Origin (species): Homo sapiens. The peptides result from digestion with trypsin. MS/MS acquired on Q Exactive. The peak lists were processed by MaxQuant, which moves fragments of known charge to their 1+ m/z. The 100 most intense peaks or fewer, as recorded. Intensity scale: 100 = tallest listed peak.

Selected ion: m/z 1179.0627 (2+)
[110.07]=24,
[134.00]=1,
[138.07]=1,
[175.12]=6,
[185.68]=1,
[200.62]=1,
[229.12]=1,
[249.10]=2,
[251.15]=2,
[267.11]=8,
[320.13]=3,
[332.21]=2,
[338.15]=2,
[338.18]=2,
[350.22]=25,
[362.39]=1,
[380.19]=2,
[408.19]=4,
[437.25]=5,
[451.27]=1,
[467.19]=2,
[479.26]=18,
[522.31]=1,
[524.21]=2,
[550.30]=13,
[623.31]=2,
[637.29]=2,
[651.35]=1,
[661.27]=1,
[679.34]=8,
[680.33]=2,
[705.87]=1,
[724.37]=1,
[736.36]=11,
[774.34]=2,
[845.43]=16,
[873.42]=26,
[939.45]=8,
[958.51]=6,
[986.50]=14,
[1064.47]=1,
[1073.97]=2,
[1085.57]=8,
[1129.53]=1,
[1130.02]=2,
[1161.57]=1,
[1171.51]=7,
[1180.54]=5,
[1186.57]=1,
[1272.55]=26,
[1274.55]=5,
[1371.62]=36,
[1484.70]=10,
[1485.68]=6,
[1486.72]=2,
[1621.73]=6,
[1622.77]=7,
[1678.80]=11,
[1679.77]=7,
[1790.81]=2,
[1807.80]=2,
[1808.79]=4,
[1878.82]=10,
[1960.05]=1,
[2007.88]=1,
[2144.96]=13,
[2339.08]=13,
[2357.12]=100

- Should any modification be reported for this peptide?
  Negative.

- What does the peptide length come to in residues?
  Number of residues: 21.

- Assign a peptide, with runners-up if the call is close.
  - VLHEAEGHIVTCETNTGEVYR (0.99)

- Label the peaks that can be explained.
  175.12 [y(1)], 338.18 [y(2)], 437.25 [y(3)], 623.31 [y(5)], 724.37 [y(6)], 939.45 [y(8)], 1171.51 [y(10)], 1272.55 [y(11)], 1371.62 [y(12)], 1484.70 [y(13)], 1678.80 [y(15)], 1807.80 [y(16)], 2007.88 [y(18)], 2144.96 [y(19)], 1129.53 [y(20)++], 350.22 [b(3)], 479.26 [b(4)], 550.30 [b(5)], 679.34 [b(6)], 736.36 [b(7)], 873.42 [b(8)], 986.50 [b(9)], 1085.57 [b(10)], 1790.81 [y(16)-NH3], 1064.47 [y(19)-NH3++], 332.21 [b(3)-H2O], 845.43 [a(8)], 958.51 [a(9)], 2357.12 [precursor], 229.12 [int EV], 249.10 [int HE-H2O], 251.15 [int LH], 267.11 [int HE], 320.13 [int HEA-H2O], 338.15 [int HEA], 380.19 [int LHE], 467.19 [int HEAE], 110.07 [imm(H)]